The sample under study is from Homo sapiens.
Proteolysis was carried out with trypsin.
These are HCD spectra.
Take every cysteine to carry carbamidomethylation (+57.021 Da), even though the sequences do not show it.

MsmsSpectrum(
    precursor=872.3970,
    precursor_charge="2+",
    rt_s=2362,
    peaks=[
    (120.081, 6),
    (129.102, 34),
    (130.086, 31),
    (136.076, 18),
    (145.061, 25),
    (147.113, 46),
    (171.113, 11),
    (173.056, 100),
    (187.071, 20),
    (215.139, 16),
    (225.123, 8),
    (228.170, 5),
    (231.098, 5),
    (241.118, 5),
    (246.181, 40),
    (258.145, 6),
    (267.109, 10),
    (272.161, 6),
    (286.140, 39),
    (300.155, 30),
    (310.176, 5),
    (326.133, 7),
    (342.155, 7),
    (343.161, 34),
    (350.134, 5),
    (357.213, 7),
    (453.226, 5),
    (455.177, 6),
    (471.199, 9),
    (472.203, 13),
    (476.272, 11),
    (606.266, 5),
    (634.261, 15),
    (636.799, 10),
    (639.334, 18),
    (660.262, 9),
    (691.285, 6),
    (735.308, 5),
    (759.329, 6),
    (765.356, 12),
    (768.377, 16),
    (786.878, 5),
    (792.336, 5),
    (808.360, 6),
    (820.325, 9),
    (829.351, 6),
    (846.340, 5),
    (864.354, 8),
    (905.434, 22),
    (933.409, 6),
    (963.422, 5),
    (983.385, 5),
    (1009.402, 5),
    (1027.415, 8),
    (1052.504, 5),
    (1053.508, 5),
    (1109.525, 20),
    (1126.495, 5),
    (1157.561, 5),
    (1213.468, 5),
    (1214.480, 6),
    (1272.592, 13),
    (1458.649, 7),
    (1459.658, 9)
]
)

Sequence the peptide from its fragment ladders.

With a charge of 2+, the precursor at m/z 872.3970 amounts to 1742.779 Da as a neutral molecule.

From a start of water plus a proton (19.018), the y ions read from the C-terminal end:
y1 147.113: +128.095 = K
y2 246.181: +99.068 = V
y4 476.272: +230.091 = possibly E + T, or M + V (order not shown)
y5 639.334: +163.062 = Y
y6 768.377: +129.043 = E
y7 905.434: +137.057 = H
y8 1052.504: +147.070 = F
y9 1109.525: +57.021 = G
y10 1272.592: +163.067 = Y
y12 1458.649: +186.057 = possibly A + D, or E + G (order not shown)
Whole peptide (MH+) minus the last y ion: 285.14 = possibly E + R, or V + W (order not shown)

Reading the b ions from the N-terminus, with a proton (1.007) as the start:
b(n) 173.056: +172.049 = possibly D + G (order not shown)
b(n) 286.140: +113.084 = L/I
b(n) 343.161: +57.021 = G
b(n) 472.203: +129.042 = E

Together the steps give [172.049 Da]LGEYGFHEY[230.091 Da]VK, with each open stretch written as its mass. Read L as L or I.

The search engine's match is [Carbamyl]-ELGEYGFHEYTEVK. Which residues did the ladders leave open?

[Carbamyl]-E weighs 172.048, for the gap of 172.049.
TE weighs 230.090, for the gap of 230.091.
Its calculated mass is 1742.779 Da, and the precursor gives 1742.779.

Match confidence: near certain, 99%
Marked peaks:
ion	m/z
y1	147.113
y2	246.181
y4	476.272
y5	639.334
y6	768.377
y7	905.434
y7++	453.226
y8	1052.504
y9	1109.525
y10	1272.592
y10++	636.799
y12	1458.649
b1	173.056
b2	286.140
b3	343.161
b4	472.203
y1-H2O	129.102
y1-NH3	130.086
y2-H2O	228.170
y3-H2O	357.213
a1	145.061
a2	258.145
internal LG	171.113
internal GE	187.071
internal TE	231.098
internal HE	267.109
internal LGE	300.155
internal GFH	342.155
internal GEY	350.134
internal GFHE	471.199
immonium F	120.081
immonium Y	136.076
y8 iso1	1053.508
y12 iso1	1459.658